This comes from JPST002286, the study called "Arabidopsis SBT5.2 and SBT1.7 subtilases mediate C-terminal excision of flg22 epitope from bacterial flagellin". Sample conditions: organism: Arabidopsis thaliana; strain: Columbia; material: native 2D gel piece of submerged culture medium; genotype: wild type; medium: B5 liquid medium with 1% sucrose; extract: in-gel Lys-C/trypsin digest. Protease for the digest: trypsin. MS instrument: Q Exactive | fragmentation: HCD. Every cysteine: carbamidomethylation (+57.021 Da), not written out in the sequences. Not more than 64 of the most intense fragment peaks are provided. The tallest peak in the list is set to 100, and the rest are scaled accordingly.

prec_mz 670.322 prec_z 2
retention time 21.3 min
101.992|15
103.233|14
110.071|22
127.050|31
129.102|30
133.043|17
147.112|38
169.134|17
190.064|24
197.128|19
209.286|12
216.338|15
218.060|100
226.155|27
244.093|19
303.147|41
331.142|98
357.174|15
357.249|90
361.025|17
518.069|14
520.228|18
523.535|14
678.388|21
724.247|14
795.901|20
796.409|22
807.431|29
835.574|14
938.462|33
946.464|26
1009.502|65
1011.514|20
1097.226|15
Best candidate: CGIAMEASYPIK
Confidence in the match: fairly high, 95%
Mods: only the fixed ones
Formula: C58H94N14O18S2
Calculated mass: 1338.6312 Da
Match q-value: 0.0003
Order taken from the database: C1-G2, A7-Y9, P10-I11
Explained peaks: 147.112 is y1 | 357.249 is y3 | 678.388 is y6 | 807.431 is y7 | 938.462 is y8 | 1009.502 is y9 | 218.060 is b2 | 331.142 is b3 | 129.102 is y1-H2O | 133.043 is a1 | 190.064 is a2 | 303.147 is a3